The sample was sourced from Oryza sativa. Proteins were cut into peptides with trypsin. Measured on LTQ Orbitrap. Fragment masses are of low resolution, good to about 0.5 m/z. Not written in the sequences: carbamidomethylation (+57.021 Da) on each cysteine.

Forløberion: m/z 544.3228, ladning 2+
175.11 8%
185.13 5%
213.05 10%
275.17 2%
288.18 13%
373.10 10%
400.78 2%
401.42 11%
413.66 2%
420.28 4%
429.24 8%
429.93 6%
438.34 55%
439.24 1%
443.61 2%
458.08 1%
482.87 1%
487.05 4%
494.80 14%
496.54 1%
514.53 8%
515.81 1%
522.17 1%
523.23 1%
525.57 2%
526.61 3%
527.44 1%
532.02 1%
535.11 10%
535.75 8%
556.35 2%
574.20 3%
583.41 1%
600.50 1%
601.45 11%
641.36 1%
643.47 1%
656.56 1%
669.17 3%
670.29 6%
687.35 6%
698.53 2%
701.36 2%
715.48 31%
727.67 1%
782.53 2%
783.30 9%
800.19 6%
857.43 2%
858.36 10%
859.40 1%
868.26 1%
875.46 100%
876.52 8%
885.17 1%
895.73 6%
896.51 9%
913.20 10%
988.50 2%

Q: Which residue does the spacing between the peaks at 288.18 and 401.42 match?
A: The gap comes to 113.24. The residue that fits is leucine or isoleucine (L/I), residue mass 113.08.

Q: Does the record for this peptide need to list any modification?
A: None to report.

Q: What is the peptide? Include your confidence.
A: VLCNSLLLR (confidence 0.99)

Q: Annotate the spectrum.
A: 875.46 y7, 438.34 y7++, 715.48 y6, 494.80 y8++, 288.18 y2, 401.42 y3, 601.45 y5, 213.05 b2, 858.36 y7-NH3, 373.10 b3, 535.11 precursor-H2O++, 896.51 b8-NH3, 783.30 b7-NH3, 175.11 y1, 876.52 y7 M+1, 429.24 y7-H2O++, 514.53 y4, 800.19 b7, 670.29 b6-NH3, 687.35 b6, 185.13 a2, 487.05 b4, 574.20 b5, 669.17 b6-H2O, 859.40 y7-NH3 M+1

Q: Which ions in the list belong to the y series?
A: y1, y2, y3, y4, y5, y6, y7 and y8.

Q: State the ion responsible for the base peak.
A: Peak at m/z 875.46, assigned y7: the last 7 residues (CNSLLLR), charge 1+.

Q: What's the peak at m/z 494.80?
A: Assignment for m/z 494.80: y8++, i.e. the last 8 residues (LCNSLLLR), charge 2+.